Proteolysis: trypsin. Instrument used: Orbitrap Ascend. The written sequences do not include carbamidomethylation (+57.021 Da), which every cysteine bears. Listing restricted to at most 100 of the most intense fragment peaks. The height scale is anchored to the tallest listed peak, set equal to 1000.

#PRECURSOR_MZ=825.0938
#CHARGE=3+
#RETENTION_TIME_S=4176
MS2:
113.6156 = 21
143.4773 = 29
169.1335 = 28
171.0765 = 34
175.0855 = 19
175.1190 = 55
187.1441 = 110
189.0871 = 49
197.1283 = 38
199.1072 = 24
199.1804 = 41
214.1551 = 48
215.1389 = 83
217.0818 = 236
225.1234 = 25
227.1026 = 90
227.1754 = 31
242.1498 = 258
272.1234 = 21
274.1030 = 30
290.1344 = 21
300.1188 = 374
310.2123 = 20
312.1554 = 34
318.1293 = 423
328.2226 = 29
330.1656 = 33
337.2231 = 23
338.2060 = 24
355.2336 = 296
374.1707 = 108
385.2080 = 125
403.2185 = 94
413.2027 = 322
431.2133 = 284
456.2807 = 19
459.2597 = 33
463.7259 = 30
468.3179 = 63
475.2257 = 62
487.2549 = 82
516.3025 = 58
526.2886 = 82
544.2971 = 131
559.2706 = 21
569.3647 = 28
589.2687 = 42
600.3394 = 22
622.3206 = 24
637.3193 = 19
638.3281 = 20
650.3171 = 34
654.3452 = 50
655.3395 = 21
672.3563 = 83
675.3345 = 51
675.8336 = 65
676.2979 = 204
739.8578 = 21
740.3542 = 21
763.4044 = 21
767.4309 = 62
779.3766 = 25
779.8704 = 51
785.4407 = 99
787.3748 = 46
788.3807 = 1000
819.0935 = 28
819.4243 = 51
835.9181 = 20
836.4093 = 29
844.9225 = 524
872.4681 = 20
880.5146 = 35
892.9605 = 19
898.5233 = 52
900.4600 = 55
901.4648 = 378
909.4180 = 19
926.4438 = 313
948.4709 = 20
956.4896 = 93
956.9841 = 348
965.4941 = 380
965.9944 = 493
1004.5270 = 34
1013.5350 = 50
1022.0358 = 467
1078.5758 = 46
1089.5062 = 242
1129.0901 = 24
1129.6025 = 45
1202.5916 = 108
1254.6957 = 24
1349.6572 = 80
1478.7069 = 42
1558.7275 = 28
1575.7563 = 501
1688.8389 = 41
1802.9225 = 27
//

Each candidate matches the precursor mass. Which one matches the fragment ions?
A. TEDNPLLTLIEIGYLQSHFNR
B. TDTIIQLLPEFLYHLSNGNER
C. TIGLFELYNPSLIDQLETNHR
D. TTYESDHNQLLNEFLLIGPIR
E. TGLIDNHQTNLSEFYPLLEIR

It's B: TDTIIQLLPEFLYHLSNGNER. Looking at matched b and y ions, we get 3 for A, 27 for B, 3 for C, 1 for D and 1 for E.

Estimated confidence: 0.99
Labelled peaks: {"788.3807": "y13²⁺", "844.9225": "y14²⁺", "1575.7563": "y13", "965.9944": "y16²⁺ 13C", "1022.0358": "y17²⁺", "318.1293": "b3", "965.4941": "y16²⁺", "901.4648": "y15²⁺", "300.1188": "b3-H2O", "956.9841": "y16-NH3²⁺", "413.2027": "b4-H2O", "926.4438": "y8", "355.2336": "int(IIQ)", "431.2133": "b4", "242.1498": "int(IQ)", "1089.5062": "y9", "217.0818": "b2", "676.2979": "y6", "544.2971": "b5", "187.1441": "int(TI-CO)", "374.1707": "int(PEF)", "1202.5916": "y10", "785.4407": "b7", "403.2185": "a4", "956.4896": "y16-H2O²⁺", "227.1026": "int(PE)", "215.1389": "int(TI)", "672.3563": "b6", "526.2886": "b5-H2O", "487.2549": "int(LPEF)", "1349.6572": "y11", "675.8336": "y11²⁺ 13C", "468.3179": "int(IIQL)", "475.2257": "y4", "767.4309": "b7-H2O", "516.3025": "a5", "175.1190": "y1", "898.5233": "b8", "675.3345": "y11²⁺", "779.8704": "y13-NH3²⁺", "819.4243": "precursor-NH3³⁺", "654.3452": "b6-H2O", "189.0871": "a2", "214.1551": "int(IQ-CO)", "1078.5758": "y18²⁺", "787.3748": "int(PEFLYH)", "589.2687": "y5", "1478.7069": "y12", "1688.8389": "y14", "199.1804": "int(II-CO)", "197.1283": "int(TI-H2O)", "880.5146": "b8-H2O", "312.1554": "int(DTI-H2O)", "650.3171": "int(PEFLY)", "330.1656": "int(DTI)", "227.1754": "int(II)", "463.7259": "y8²⁺", "836.4093": "y14-NH3²⁺", "328.2226": "int(TII)", "819.0935": "precursor-H2O³⁺", "1558.7275": "y13-NH3", "779.3766": "y13-H2O²⁺", "199.1072": "int(PE-CO)", "290.1344": "a3", "740.3542": "y12²⁺ 13C", "739.8578": "y12²⁺", "835.9181": "y14-H2O²⁺", "310.2123": "int(TII-H2O)", "909.4180": "y8-NH3", "456.2807": "int(TIIQ)"}